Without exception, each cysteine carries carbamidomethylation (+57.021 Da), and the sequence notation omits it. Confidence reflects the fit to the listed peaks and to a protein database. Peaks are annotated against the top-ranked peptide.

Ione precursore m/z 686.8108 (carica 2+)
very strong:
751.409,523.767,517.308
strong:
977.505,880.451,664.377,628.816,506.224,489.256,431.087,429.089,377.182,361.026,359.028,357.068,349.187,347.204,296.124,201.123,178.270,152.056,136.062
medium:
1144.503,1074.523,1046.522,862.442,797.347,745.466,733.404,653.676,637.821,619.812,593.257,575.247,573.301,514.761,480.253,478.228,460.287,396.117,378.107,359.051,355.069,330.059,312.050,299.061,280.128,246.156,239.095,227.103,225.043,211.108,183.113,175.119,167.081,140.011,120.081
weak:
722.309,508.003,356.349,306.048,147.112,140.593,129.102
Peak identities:
y1 +R 175.12
y2 +A 246.16
y3 +T 347.20
y4 +L 460.29
y5 +G 517.31
y6 +F 664.38
y7 +S 751.41
y8 +E 880.45
y9 +P 977.51
y9++ 489.26
y10 +S[Phospho] 1144.50
b3 +EVS[Phospho] 396.12
y7-H2O 733.40
y8-H2O 862.44
y9-H2O++ 480.25
y10-H3PO4 1046.52
y10-H3PO4++ 523.77
y11-H3PO4++ 573.30
b2-H2O 211.11
b3-H2O 378.11
a2 201.12
precursor-H3PO4++ 637.82
int. PE 227.10
Imm-F 120.08
Hits:
1. EVS[Phospho]PESFGLTAR, 99%
Modifications: phosphorylation on S3
Formula: C56H90N15O23P
Error: -0.1 ppm
Share of listed intensity explained: 50%
Measured neutral mass: 1371.607 Da

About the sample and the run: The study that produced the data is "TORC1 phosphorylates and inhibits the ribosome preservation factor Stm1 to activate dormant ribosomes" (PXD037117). The study's record names Saccharomyces cerevisiae and Homo sapiens. Sample details: extract: phosphopeptides (Fe(III)-IMAC enrichment). Instrument used: Orbitrap Fusion Lumos.